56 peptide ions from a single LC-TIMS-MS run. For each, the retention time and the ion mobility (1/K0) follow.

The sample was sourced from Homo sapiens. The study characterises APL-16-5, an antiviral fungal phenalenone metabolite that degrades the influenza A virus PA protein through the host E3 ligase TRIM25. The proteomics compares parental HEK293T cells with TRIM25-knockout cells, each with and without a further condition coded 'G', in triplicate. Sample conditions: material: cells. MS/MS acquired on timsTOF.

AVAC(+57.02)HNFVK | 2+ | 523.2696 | 10.4 min | 0.880
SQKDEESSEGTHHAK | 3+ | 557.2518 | 2.0 min | 0.856
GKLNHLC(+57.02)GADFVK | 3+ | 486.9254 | 24.3 min | 0.872
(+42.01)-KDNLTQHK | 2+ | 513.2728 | 10.3 min | 0.837
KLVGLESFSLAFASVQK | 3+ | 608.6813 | 76.0 min | 0.917
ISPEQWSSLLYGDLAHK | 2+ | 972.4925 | 77.4 min | 1.219
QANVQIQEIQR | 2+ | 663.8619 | 25.8 min | 0.945
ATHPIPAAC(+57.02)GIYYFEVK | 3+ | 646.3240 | 58.1 min | 0.890
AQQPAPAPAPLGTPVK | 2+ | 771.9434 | 34.0 min | 1.048
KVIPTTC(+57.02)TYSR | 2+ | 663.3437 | 14.7 min | 0.965
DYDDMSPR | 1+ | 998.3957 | 17.2 min | 1.205
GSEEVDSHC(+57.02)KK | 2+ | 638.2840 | 4.0 min | 0.929
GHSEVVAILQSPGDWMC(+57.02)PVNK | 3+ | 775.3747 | 69.8 min | 0.910
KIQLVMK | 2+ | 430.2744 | 22.1 min | 0.788
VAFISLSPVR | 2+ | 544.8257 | 61.3 min | 0.873
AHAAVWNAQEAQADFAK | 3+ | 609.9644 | 36.9 min | 0.890
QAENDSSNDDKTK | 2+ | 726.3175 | 2.0 min | 0.999
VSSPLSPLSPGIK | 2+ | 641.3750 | 49.9 min | 0.951
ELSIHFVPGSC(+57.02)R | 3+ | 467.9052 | 43.6 min | 0.772
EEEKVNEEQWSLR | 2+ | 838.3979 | 30.6 min | 1.062
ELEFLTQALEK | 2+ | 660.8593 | 69.6 min | 0.954
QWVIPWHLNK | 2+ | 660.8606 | 63.9 min | 0.958
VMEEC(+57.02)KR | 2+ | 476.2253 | 6.7 min | 0.825
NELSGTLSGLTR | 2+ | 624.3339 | 44.7 min | 0.944
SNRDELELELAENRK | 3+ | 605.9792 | 29.3 min | 0.903
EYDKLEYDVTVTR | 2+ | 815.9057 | 37.4 min | 1.074
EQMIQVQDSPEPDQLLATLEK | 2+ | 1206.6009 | 78.5 min | 1.301
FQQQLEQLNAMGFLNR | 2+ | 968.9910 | 72.7 min | 1.172
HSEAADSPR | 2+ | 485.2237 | 5.0 min | 0.820
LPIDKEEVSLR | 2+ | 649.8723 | 33.4 min | 1.001
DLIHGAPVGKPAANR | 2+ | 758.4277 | 21.6 min | 1.051
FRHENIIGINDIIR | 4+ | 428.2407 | 50.5 min | 0.805
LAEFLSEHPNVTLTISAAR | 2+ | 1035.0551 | 63.8 min | 1.254
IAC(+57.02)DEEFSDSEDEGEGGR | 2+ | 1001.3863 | 23.5 min | 1.092
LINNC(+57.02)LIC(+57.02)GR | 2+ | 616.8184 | 36.7 min | 0.941
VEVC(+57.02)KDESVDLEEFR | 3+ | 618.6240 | 43.3 min | 0.853
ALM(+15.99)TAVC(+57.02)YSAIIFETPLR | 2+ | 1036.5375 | 82.5 min | 1.209
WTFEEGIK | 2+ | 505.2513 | 47.3 min | 0.838
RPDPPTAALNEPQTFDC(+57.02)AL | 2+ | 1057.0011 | 59.1 min | 1.207
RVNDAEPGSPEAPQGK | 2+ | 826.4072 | 8.9 min | 1.057
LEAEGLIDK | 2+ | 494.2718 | 24.6 min | 0.835
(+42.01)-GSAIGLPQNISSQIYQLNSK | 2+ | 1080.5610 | 61.6 min | 1.264
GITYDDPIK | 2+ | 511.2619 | 33.3 min | 0.844
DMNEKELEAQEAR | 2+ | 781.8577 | 18.8 min | 1.031
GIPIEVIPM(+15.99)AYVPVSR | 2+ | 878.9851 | 75.9 min | 1.103
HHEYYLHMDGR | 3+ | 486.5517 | 15.0 min | 0.812
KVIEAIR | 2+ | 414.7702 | 11.9 min | 0.798
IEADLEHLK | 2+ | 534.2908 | 27.0 min | 0.897
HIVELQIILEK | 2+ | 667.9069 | 58.9 min | 1.010
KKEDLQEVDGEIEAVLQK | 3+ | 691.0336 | 57.8 min | 0.873
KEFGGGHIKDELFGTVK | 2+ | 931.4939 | 35.6 min | 1.145
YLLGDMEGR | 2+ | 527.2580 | 41.1 min | 0.886
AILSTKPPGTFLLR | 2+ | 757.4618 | 56.6 min | 1.074
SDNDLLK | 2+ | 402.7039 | 17.3 min | 0.772
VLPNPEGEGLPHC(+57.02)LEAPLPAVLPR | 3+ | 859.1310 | 74.7 min | 0.982
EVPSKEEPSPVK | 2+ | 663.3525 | 10.2 min | 0.948